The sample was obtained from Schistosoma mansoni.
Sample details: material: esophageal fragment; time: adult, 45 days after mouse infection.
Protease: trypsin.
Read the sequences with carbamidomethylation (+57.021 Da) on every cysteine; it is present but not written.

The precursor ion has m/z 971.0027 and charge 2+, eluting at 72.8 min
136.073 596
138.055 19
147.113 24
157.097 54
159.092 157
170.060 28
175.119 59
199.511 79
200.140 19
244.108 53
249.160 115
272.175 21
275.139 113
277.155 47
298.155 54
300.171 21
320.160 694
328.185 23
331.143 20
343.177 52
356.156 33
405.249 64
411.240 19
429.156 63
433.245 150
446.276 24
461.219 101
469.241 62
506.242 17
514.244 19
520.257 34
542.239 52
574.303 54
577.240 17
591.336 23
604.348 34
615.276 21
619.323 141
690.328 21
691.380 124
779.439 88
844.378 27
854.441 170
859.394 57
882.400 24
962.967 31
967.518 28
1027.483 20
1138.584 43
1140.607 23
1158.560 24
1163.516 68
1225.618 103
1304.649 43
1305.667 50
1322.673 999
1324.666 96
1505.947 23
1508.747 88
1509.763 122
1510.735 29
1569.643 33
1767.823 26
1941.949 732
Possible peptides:
- GVYIWPSGNIYSGTWLK (confidence 99%)
Formula: C94H133N21O24
Calculated mass: 1939.9832 Da
Mass error: +3.9 ppm
Cleavages seen: 12 of 16
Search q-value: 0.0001
Protein: Putative junctophilin (G4VRF7)
Protein positions: 55-71
Observed mass: 1939.991 Da
Residues the ladder does not order: G1-V2, G8-N9, G13-T14, W15-L16
What each peak is:
136.073 imm Y
147.113 y1
157.097 b2
159.092 imm W
249.160 int(YI-CO)
272.175 int(IW-CO)
277.155 int(YI)
300.171 int(IW)
320.160 b3
356.156 int(PSGN)
405.249 a4
433.245 b4
446.276 y3
469.241 int(PSGNI)
604.348 y5
619.323 b5
691.380 y6
854.441 y7
967.518 y8
1138.584 y10
1225.618 y11
1304.649 y12-H2O
1322.673 y12
1508.747 y13